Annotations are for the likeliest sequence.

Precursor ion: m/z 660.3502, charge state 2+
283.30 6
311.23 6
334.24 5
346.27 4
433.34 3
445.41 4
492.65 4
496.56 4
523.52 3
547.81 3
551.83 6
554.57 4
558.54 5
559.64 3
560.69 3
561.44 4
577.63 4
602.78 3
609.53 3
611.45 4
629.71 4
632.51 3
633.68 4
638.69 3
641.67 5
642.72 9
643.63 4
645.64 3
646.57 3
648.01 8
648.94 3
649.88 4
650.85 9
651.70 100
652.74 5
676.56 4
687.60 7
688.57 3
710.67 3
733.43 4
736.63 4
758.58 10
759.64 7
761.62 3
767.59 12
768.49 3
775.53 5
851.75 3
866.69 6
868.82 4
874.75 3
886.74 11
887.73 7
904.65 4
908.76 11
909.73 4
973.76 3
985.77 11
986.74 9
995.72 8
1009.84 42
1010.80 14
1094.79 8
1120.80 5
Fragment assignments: y6 at 736.63, y7 at 851.75, y8 at 908.76, y9 at 1009.84, b2 at 311.23, a2 at 283.30, prec-H2O++ at 651.70, y8 isotope at 909.73, y9 isotope at 1010.80
Call: FYTGDSYIILK 90%
PTMs: none
Elemental formula: C64H94N12O18
Precursor error: +3.7 ppm
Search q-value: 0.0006
Measured neutral mass: 1318.686 Da
Residues whose order the peaks leave open: F1-Y2, S6-K11

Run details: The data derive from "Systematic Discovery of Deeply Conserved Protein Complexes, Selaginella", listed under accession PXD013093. The sample was prepared from Selaginella moellendorffii. Sample details: run type: fraction series; material: green tissue; extract: native protein extract, size exclusion chromatography; fraction: SEC fraction 23. Proteins were cut into peptides with trypsin. Acquired on Orbitrap Fusion Lumos. Fragment masses are of low resolution, good to about 0.5 m/z.